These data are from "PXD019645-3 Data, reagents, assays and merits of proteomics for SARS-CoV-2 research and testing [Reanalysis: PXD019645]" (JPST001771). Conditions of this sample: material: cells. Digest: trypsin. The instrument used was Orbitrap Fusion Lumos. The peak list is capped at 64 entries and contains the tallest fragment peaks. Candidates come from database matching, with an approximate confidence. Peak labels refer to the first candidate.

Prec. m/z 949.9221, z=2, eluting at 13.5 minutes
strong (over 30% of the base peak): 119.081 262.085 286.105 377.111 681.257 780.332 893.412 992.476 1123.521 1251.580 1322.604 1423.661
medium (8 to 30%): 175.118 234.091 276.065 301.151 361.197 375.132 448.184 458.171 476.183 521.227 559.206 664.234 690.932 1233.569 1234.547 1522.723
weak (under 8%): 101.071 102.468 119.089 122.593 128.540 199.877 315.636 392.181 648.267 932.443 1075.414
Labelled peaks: 175.118 -> y1, 361.197 -> y2, 521.227 -> y3, 681.257 -> y4, 780.332 -> y5, 893.412 -> y6, 992.476 -> y7, 1123.521 -> y8, 1251.580 -> y9, 1322.604 -> y10, 1423.661 -> y11, 1522.723 -> y12, 262.085 -> b2, 377.111 -> b3, 476.183 -> b4, 648.267 -> b6, 664.234 -> y4-NH3, 1234.547 -> y9-NH3, 458.171 -> b4-H2O, 234.091 -> a2, 448.184 -> a4, 276.065 -> internal C[Carbamidomethyl]D, 301.151 -> internal TAQ, 375.132 -> internal C[Carbamidomethyl]DV, 101.071 -> immonium Q
ID: TC[Carbamidomethyl]DVTAQMVLVC[Carbamidomethyl]C[Carbamidomethyl]WR
P(correct): 0.99
Modifications: carbamidomethylation on C2, carbamidomethylation on C12 and carbamidomethylation on C13 | Molecular formula: C78H127N23O24S4 | Monoisotopic mass: 1897.8307 Da | Bonds covered: 13 of 14 | Measured neutral mass: 1897.830 Da | Residues whose order the peaks leave open: T1-C2